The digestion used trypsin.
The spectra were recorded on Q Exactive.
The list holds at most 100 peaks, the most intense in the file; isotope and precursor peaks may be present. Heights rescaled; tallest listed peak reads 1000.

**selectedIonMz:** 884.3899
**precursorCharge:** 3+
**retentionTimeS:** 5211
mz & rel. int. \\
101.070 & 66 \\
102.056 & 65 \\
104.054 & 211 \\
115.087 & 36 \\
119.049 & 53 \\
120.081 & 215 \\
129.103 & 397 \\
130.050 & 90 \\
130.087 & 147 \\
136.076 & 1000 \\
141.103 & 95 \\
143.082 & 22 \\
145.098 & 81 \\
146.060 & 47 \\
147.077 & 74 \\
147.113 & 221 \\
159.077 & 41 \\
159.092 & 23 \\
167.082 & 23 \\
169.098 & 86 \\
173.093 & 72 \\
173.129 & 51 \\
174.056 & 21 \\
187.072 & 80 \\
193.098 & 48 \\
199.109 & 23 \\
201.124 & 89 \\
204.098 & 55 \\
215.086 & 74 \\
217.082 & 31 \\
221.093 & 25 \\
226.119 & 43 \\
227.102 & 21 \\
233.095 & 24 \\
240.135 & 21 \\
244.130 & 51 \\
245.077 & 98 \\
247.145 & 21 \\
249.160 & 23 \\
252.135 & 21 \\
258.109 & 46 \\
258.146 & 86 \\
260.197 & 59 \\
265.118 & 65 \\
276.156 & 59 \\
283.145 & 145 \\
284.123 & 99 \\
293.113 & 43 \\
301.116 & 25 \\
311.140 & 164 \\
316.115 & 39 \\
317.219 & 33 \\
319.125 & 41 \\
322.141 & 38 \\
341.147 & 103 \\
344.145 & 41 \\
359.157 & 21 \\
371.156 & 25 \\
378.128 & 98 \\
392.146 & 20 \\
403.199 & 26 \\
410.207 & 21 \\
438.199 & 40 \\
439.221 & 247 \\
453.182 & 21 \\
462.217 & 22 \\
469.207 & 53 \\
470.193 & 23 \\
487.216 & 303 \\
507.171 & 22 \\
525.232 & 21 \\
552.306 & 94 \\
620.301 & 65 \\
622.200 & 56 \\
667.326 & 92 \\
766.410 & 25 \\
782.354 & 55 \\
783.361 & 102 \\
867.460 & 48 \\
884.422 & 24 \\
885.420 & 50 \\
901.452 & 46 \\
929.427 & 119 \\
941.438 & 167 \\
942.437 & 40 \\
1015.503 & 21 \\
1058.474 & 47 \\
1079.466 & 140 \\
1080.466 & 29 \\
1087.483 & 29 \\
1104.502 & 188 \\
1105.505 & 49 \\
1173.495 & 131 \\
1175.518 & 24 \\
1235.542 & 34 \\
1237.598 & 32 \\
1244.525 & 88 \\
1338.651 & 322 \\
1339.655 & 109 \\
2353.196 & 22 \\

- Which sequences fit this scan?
  #1 KYEQAYTGYMTAADEFN(deam)DIYEK [99%]

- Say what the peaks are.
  {"101.070": "immonium Q", "102.056": "immonium E", "104.054": "immonium M", "115.087": "internal-AA-CO", "120.081": "immonium F", "129.103": "y1-H2O", "130.087": "y1-NH3", "136.076": "immonium Y", "143.082": "internal-AA", "145.098": "internal-TA-CO", "147.113": "y1", "159.077": "internal-TG", "173.093": "internal-TA", "187.072": "internal-AD", "193.098": "internal-GY-CO", "215.086": "internal-MT-H2O", "217.082": "internal-DE-CO", "221.093": "internal-GY", "226.119": "internal-TAA-H2O", "233.095": "internal-MT", "244.130": "internal-TAA", "245.077": "internal-DE", "258.109": "internal-EQ", "258.146": "y2-H2O", "265.118": "internal-YT", "276.156": "y2", "293.113": "internal-YE", "316.115": "internal-ADE", "322.141": "internal-YTG", "344.145": "internal-N(deam)DI", "359.157": "internal-TAAD", "378.128": "internal-FN(deam)D", "392.146": "internal-DEF", "403.199": "b3-H2O", "439.221": "y3", "453.182": "internal-TGYM", "462.217": "b8-H2O++", "507.171": "internal-DEFN(deam)", "552.306": "y4", "620.301": "b5", "667.326": "y5", "782.354": "y6", "783.361": "b6", "929.427": "y7", "941.438": "b8", "942.437": "b8 13C", "1058.474": "y8", "1087.483": "b9-NH3", "1104.502": "b9", "1105.505": "b9 13C", "1173.495": "y9", "1235.542": "b10", "1244.525": "y10"}

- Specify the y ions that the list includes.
  y1, y2, y3, y4, y5, y6, y7, y8, y9 and y10.

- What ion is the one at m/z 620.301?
  m/z 620.301 is b5: the first 5 residues (KYEQA), charge 1+.